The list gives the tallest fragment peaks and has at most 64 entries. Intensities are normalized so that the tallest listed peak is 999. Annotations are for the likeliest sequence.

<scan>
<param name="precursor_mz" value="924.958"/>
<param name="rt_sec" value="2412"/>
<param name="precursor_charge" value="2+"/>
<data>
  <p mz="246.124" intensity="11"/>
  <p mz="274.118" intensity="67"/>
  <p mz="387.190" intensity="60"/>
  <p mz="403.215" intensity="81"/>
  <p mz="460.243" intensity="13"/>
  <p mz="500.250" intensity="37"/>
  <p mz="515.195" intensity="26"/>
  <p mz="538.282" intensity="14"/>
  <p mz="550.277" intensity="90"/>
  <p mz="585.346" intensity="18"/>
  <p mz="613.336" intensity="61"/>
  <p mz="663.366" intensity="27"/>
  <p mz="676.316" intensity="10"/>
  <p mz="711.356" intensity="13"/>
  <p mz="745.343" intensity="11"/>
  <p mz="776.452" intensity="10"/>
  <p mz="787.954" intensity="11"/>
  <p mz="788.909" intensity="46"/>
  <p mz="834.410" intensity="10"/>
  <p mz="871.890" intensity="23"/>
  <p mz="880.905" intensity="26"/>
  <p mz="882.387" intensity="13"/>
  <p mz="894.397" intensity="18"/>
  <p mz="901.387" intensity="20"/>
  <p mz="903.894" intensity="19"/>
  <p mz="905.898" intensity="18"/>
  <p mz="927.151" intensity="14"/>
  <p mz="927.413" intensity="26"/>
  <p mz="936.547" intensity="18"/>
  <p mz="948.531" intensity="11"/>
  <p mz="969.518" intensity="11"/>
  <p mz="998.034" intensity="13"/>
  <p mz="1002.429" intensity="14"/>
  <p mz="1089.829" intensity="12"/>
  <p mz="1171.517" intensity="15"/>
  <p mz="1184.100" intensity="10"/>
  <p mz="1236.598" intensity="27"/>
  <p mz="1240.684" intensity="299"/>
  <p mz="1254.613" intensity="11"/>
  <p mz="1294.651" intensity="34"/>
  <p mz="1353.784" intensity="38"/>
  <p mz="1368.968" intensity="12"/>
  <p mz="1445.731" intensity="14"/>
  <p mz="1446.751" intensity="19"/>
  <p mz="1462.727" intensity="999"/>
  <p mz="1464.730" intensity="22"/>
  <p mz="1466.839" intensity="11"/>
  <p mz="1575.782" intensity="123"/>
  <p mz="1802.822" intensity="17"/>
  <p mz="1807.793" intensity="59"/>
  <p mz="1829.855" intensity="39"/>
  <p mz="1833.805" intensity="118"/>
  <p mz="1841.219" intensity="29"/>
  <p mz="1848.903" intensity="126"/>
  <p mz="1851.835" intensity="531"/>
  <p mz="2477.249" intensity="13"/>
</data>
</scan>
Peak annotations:
y3 403.215
y4 550.277
y5 663.366
y6 776.452
y8 948.531
y11 1294.651
y13 1462.727
y14 1575.782
b2 274.118
b8 901.387
b9 1002.429
a2 246.124
precursor 1848.903
internal-PAGC(cam)E 515.195
Leading candidate: SWLPAGC(cam)ETAILFPMR
P(correct): 99%
Mods: carbamidomethylation on C7 | Theoretical neutral mass: 1847.9062 Da | Cleavages seen: 9 of 15 | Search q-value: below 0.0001 | Source protein: Pentraxin-related protein PTX3 (PTX3, P26022) | Location: 173-188 | Protein's organism: Homo sapiens | Observed mass: 1847.901 Da

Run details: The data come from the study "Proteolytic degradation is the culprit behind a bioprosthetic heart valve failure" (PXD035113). Species sampled: Homo sapiens. The peptides result from digestion with trypsin. MS instrument: maXis.